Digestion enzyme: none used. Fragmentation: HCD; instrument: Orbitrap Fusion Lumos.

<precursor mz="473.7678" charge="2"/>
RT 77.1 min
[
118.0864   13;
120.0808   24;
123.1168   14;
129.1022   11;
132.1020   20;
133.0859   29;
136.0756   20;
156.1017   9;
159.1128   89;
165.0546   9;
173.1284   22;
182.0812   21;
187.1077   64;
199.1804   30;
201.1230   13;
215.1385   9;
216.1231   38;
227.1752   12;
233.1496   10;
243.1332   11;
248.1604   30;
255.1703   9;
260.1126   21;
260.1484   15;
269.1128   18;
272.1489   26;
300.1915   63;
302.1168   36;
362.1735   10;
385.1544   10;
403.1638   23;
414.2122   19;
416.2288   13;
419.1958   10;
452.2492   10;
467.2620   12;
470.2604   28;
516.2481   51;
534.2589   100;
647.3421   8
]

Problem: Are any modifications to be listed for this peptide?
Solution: Yes. Modification list: oxidation on M7.

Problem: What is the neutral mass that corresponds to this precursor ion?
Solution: 945.521 Da, found by subtracting 1.00728 from the m/z and multiplying the difference by 2.

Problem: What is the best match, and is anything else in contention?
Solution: SVIIPGM[Oxidation]TL, probability 99%

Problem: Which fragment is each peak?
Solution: 132.1020 is y(1), 233.1496 is y(2), 534.2589 is y(5), 647.3421 is y(6), 187.1077 is b(2), 300.1915 is b(3), 215.1385 is y(2)-18, 362.1735 is y(3)-18, 419.1958 is y(4)-18, 470.2604 is y(5)-64, 516.2481 is y(5)-18, 159.1128 is a(2), 199.1804 is int II-28, 227.1752 is int II, 302.1168 is int PGM[Oxidation], 403.1638 is int PGM[Oxidation]T

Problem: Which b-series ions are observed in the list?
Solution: b2 and b3.